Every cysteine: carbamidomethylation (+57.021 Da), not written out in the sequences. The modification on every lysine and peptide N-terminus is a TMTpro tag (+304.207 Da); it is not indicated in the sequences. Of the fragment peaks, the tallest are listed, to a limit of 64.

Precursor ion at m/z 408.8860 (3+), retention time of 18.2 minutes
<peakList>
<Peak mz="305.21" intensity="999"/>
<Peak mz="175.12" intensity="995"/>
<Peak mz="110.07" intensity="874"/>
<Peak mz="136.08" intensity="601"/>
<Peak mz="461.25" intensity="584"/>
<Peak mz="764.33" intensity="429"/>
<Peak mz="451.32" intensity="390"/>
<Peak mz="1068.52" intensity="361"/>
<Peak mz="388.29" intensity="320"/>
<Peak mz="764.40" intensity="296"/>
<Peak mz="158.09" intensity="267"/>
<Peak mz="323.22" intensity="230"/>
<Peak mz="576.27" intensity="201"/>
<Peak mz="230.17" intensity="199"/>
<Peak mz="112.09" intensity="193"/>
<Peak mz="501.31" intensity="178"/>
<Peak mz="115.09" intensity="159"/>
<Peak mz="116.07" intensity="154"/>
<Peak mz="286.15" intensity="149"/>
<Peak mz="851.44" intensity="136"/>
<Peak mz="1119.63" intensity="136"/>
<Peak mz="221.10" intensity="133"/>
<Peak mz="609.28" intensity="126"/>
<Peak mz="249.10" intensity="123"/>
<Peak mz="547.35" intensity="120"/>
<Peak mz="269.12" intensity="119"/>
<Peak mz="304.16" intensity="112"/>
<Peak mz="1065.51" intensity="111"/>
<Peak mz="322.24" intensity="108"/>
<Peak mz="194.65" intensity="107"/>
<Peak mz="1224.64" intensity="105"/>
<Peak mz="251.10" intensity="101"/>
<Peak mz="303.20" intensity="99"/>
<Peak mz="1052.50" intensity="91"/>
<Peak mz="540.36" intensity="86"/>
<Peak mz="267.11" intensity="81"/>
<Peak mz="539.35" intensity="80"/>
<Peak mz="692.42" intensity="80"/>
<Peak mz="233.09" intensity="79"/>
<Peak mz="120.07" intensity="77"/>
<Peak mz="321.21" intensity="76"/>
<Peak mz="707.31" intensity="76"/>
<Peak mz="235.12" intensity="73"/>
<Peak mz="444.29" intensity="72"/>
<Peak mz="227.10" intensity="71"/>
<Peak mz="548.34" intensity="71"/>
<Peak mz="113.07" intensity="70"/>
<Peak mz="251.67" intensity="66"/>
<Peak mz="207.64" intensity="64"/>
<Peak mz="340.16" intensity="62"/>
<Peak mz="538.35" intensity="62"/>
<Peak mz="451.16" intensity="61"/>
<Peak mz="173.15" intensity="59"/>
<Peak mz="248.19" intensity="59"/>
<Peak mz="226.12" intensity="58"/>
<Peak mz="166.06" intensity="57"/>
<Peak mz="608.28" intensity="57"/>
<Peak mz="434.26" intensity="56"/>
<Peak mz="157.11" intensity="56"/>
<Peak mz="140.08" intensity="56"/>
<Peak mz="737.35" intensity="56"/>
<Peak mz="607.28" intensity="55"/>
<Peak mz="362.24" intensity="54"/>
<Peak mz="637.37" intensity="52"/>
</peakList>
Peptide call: RGMDSAQR (99%)
Calculated mass: 1223.6365 Da
Mass error: -0.3 ppm
Explained intensity: 41%
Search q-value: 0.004
Organism: Mus musculus
Precursor neutral mass: 1223.636 Da
Fragment annotation:
- y1, 175.12
- y4, 461.25
- y5, 576.27
- y6, 707.31
- y7, 764.33
- b4, 764.40
- b5, 851.44
- y1-H2O, 157.11
- y1-NH3, 158.09
- y2-NH3, 286.15
- b2-NH3, 501.31
- parent, 1224.64
- imm R-NH3, 112.09
- cleaved tag, 305.21

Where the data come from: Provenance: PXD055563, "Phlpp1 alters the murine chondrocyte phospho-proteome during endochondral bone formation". This sample is of Mus musculus origin. The sample: material: chondrocytes; extract: total protein (unenriched); fraction: 06. The peptides result from digestion with trypsin. The measurements were made on Orbitrap Fusion Lumos.